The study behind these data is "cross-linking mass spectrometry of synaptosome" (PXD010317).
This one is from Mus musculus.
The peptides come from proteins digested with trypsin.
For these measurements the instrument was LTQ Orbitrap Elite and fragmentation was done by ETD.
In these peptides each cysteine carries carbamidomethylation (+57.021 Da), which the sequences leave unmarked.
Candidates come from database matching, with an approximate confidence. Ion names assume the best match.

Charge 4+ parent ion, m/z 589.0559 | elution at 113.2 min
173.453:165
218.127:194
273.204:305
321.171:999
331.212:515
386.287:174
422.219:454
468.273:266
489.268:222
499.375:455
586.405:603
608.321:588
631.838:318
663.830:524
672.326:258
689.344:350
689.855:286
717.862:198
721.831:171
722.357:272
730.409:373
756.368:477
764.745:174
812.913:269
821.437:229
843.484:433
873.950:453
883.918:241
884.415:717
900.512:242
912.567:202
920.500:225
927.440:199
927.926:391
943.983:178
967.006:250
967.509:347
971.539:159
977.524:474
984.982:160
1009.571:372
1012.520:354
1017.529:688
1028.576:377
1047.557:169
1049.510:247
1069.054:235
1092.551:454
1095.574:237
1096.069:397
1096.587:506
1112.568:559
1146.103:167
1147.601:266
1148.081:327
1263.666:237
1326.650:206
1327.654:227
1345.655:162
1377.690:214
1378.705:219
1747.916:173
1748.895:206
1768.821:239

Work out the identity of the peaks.
z2 (218.127), z3 (331.212), z4 (468.273), z6 (730.409), z7 (843.484), z8 (900.512), z9 (971.539), z10 (1028.576), z12++ (631.838), z13 (1377.690), z13++ (689.344), z14++ (717.862), z17++ (873.950), z19++ (967.006), z20++ (1017.529), z21++ (1095.574), c2 (321.171), c3 (422.219), c5 (608.321), c6 (722.357), c7 (821.437), c8 (920.500), c9 (977.524), c9++ (489.268), c10 (1092.551), c12 (1326.650), c12++ (663.830), c15++ (756.368), c16++ (812.913), c18++ (943.983), c19++ (1012.520), c20++ (1069.054), c21++ (1112.568), z13+H (1378.705), z17+H (1747.916), z19++ iso1 (967.509), z21++ iso1 (1096.069), c12 iso1 (1327.654)

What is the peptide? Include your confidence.
M(+15.99)RTSVNVVGDSFGAGIVYHLSK, almost certain